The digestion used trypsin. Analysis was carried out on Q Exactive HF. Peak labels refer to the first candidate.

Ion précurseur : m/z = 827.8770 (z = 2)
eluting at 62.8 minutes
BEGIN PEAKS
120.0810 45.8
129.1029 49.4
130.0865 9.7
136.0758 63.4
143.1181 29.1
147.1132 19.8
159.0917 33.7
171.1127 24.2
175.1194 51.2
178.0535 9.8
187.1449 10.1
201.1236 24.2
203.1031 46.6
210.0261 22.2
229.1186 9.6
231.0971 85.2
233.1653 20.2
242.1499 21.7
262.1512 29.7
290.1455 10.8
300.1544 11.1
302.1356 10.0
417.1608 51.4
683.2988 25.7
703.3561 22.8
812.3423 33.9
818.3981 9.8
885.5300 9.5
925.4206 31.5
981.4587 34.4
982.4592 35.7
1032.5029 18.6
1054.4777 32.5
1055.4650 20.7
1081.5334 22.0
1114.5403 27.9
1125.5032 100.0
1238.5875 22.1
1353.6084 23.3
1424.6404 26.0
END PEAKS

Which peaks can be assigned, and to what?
{"y1": 175.1194, "y2": 290.1455, "y5": 683.2988, "y6": 812.3423, "y7": 925.4206, "y8": 1054.4777, "y9": 1125.5032, "y10": 1238.5875, "y11": 1353.6084, "y12": 1424.6404, "b2": 231.0971, "b3": 302.1356, "b4": 417.1608, "a2": 203.1031, "int. DI-CO": 201.1236, "int. DI": 229.1186, "int. ADI": 300.1544, "imm Y": 136.0758}

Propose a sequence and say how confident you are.
TEADIAELETYEDR 99%